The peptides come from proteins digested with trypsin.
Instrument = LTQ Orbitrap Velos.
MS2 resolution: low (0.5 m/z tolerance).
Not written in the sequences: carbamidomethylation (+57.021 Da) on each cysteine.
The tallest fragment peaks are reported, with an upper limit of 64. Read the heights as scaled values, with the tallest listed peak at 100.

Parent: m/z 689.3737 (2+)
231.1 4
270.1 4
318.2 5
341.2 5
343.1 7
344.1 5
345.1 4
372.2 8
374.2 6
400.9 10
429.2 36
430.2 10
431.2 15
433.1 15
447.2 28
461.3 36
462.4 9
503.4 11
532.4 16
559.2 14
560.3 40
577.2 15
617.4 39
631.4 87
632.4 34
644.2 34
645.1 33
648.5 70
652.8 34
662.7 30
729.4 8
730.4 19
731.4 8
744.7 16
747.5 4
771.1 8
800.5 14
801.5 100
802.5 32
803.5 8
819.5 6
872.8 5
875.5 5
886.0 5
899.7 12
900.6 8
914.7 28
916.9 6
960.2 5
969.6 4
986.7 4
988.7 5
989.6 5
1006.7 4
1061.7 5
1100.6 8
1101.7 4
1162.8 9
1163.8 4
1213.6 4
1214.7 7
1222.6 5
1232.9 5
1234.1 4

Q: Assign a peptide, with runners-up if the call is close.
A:
1) QSTM[Oxidation]IGIAVSNIK (confidence 99%)

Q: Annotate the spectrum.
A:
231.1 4 n/a
270.1 4 n/a
318.2 5 n/a
341.2 5 n/a
343.1 7 n/a
344.1 5 n/a
345.1 4 n/a
372.2 8 n/a
374.2 6 y(3)+
400.9 10 n/a
429.2 36 n/a
430.2 10 n/a
431.2 15 n/a
433.1 15 n/a
447.2 28 b(4)-NH3+
461.3 36 y(4)+
462.4 9 y(4)+ M+1
503.4 11 n/a
532.4 16 n/a
559.2 14 b(5)-H2O+
560.3 40 y(5)+
577.2 15 b(5)+
617.4 39 n/a
631.4 87 y(6)+
632.4 34 y(6)+ M+1
644.2 34 n/a
645.1 33 n/a
648.5 70 n/a
652.8 34 n/a
662.7 30 n/a
729.4 8 b(7)-H2O+
730.4 19 b(7)-NH3+
731.4 8 b(7)-NH3+ M+1
744.7 16 y(7)+
747.5 4 b(7)+
771.1 8 n/a
800.5 14 b(8)-H2O+
801.5 100 y(8)+
802.5 32 y(8)+ M+1
803.5 8 n/a
819.5 6 n/a
872.8 5 n/a
875.5 5 n/a
886.0 5 n/a
899.7 12 n/a
900.6 8 n/a
914.7 28 y(9)+
916.9 6 n/a
960.2 5 n/a
969.6 4 n/a
986.7 4 b(10)-H2O+
988.7 5 n/a
989.6 5 n/a
1006.7 4 n/a
1061.7 5 y(10)+
1100.6 8 b(11)-H2O+
1101.7 4 n/a
1162.8 9 y(11)+
1163.8 4 y(11)+ M+1
1213.6 4 b(12)-H2O+
1214.7 7 b(12)-NH3+
1222.6 5 n/a
1232.9 5 n/a
1234.1 4 n/a

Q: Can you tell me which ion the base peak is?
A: The ion at m/z 801.5 is y(8)+, corresponding to the last 8 residues (GIAVSNIK), charge 1+.